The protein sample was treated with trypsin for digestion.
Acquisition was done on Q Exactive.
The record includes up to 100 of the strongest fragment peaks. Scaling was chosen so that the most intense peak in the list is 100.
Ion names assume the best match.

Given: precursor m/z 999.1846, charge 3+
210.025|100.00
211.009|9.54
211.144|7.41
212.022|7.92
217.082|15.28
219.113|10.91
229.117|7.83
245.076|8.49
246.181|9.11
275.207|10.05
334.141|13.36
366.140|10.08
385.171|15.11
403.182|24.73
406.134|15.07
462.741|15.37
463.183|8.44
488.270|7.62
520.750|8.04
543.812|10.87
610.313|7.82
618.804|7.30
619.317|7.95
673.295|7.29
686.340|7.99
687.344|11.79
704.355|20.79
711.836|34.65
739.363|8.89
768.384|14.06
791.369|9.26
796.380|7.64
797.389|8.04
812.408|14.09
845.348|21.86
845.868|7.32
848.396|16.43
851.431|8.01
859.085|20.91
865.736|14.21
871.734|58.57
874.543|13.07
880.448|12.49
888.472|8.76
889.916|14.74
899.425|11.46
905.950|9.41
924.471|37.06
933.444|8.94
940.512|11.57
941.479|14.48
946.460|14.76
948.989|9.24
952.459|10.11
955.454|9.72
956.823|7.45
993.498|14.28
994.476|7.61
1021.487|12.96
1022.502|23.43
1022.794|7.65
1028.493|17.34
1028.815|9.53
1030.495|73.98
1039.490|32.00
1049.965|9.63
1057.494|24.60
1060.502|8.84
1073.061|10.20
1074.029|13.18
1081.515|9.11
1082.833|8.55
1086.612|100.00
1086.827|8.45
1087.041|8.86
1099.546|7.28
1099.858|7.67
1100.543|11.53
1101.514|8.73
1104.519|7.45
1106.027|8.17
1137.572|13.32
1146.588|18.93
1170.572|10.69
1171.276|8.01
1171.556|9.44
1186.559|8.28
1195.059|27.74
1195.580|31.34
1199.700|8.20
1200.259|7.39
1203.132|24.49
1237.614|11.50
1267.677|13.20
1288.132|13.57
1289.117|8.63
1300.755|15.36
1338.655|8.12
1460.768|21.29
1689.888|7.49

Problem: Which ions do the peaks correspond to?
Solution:
- 275.207: y2+ +KK
- 874.543: y7+
- 1086.612: y9+ +PD
- 543.812: y9++
- 1199.700: y10+ +L
- 1300.755: y11+ +T
- 1460.768: y12+ +C(cam)
- 948.989: y16++
- 1073.061: y18++ +TF
- 1146.588: y19++ +F
- 1203.132: y20++ +L
- 219.113: b2+ +AF
- 334.141: b3+ +D
- 463.183: b4+ +E
- 704.355: b6+ +KL
- 851.431: b7+ +F
- 1099.546: b9+ +TF
- 618.804: b10++ +H
- 711.836: b12++ +AD
- 768.384: b13++ +I
- 848.396: b14++ +C(cam)
- 955.454: b16++ +TL
- 1137.572: y19-H2O++
- 686.340: b6-H2O+
- 687.344: b6-NH3+
- 889.916: b15-H2O++
- 946.460: b16-H2O++
- 993.498: precursor-NH3+++

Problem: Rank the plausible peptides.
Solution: AFDEKLFTFHADIC(cam)TLPDTEKQIKK
Conf.: 99%
Other possibilities: none

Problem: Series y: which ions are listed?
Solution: y2, y7, y9, y10, y11, y12, y16, y18, y19 and y20.